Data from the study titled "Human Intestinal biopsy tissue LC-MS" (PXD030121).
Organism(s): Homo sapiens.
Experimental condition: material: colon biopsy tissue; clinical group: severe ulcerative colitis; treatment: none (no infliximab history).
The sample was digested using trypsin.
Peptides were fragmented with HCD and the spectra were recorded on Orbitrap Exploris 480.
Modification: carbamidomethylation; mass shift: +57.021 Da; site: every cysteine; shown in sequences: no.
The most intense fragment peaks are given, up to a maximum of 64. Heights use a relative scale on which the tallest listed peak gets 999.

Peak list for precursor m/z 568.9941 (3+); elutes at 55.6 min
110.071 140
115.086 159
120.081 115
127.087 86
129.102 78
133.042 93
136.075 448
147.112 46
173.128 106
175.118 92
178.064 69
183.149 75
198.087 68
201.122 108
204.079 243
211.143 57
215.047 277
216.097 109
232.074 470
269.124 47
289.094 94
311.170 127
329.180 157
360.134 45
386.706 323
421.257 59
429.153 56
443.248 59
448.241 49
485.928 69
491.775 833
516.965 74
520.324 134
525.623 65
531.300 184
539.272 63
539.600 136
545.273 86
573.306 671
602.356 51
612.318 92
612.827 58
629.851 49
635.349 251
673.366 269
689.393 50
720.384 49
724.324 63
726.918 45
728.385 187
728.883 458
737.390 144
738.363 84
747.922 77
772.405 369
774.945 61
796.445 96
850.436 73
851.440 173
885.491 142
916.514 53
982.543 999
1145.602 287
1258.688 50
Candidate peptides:
1. LPNLTHLNLSGNK[Carbamyl]LK, probability 0.40
Peak labels: 110.071: Imm-H, 129.102: y1-H2O, 147.112: y1, 183.149: a2, 211.143: b2, 443.248: b8-H2O++, 531.300: y14+++, 602.356: y5, 689.393: y6, 747.922: y13++, 796.445: y14++, 885.491: b8-H2O, 916.514: y8